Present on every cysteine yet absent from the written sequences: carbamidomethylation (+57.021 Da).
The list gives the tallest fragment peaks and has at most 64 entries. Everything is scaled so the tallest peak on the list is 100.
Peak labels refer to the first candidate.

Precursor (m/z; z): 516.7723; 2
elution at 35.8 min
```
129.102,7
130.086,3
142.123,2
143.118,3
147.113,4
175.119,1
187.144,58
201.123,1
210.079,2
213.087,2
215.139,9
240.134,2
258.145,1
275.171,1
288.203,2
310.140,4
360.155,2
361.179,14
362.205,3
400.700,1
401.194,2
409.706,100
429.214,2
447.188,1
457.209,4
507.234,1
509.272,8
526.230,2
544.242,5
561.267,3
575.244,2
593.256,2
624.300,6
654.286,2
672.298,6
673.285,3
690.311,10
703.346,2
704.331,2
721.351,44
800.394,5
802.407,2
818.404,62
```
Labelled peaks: 129.102 -> y1-H2O, 130.086 -> y1-NH3, 147.113 -> y1, 187.144 -> a2, 213.087 -> int. PD, 215.139 -> b2, 258.145 -> y2-NH3, 275.171 -> y2, 310.140 -> int. PPD, 360.155 -> int. PDF, 361.179 -> y6++, 362.205 -> y3, 400.700 -> y7-H2O++, 401.194 -> y7-NH3++, 409.706 -> y7++, 447.188 -> int. PDFS, 457.209 -> int. PPDF, 509.272 -> y4, 544.242 -> int. PPDFS, 575.244 -> int. PDFSQ, 624.300 -> y5, 672.298 -> int. PPDFSQ, 703.346 -> y6-H2O, 704.331 -> y6-NH3, 721.351 -> y6, 800.394 -> y7-H2O, 818.404 -> y7
Candidate: TLPPDFSQK
Reliability: 99%
Modified residues: none; Formula: C47H73N11O15; Calculated monoisotopic mass: 1031.5288 Da; Mass error: +1.2 ppm; Cleavages seen: 7 of 8; Observed mass: 1031.530 Da

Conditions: Species sampled: Homo sapiens. Digestion of the proteins employed trypsin. Fragment ions were generated by HCD.